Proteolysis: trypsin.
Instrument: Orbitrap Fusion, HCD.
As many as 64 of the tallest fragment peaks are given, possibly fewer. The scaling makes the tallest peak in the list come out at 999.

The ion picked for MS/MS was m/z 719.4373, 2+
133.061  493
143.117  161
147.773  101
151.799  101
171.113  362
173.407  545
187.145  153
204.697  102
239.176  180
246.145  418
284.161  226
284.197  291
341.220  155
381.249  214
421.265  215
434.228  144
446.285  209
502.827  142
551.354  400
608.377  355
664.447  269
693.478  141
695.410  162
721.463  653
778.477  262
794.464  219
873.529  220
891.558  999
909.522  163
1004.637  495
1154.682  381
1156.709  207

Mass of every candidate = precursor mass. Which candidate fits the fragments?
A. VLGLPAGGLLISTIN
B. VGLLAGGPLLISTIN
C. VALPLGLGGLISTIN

Chosen: C (VALPLGLGGLISTIN). In terms of matched b and y ions, the counts are 8 for A, 6 for B and 13 for C.

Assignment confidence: 0.99
Ions assigned:
133.061  y1
246.145  y2
434.228  y4
1154.682  y12
171.113  b2
284.197  b3
381.249  b4
551.354  b6
664.447  b7
721.463  b8
778.477  b9
891.558  b10
1004.637  b11
143.117  a2
341.220  internal-LGLG